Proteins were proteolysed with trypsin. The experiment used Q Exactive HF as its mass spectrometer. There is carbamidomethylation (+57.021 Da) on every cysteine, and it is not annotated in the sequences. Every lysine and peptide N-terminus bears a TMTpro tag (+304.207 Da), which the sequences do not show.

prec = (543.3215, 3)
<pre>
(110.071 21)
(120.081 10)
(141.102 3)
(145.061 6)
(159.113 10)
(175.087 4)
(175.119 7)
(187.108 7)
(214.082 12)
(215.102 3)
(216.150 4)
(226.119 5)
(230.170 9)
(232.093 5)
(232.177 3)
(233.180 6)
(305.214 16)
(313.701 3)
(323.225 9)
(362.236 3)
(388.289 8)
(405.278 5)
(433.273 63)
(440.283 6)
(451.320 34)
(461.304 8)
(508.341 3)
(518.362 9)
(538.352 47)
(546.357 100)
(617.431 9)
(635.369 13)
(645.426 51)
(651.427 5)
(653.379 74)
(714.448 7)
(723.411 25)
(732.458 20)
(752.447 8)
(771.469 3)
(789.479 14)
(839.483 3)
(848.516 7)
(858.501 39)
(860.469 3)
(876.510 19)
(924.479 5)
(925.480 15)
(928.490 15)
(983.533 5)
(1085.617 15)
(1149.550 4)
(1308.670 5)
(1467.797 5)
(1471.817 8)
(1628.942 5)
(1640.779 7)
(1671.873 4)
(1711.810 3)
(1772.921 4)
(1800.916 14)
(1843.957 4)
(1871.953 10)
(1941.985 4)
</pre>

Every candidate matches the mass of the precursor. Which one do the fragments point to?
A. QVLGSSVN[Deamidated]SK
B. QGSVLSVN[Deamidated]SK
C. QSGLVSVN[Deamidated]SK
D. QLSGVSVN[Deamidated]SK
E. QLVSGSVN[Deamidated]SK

Select E (QLVSGSVN[Deamidated]SK). Ion matches (b and y): 10 for A, 8 for B, 8 for C, 9 for D and 12 for E.

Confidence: very strong
Fragment matches: 145.06 SG internal; 159.11 VS-CO internal; 187.11 VS internal; 214.08 SGS-H2O internal; 215.10 VN[Deamidated] internal; 232.09 SGS internal; 305.21 whole tag; 405.28 a1; 433.27 b1; 451.32 y1; 518.36 a2; 538.35 y2; 546.36 b2; 617.43 a3; 635.37 y3-H2O; 645.43 b3; 653.38 y3; 714.45 b4-H2O; 732.46 b4; 752.45 y4; 771.47 b5-H2O; 789.48 b5; 839.48 y5; 848.52 a6; 858.50 b6-H2O; 876.51 b6; 983.53 y7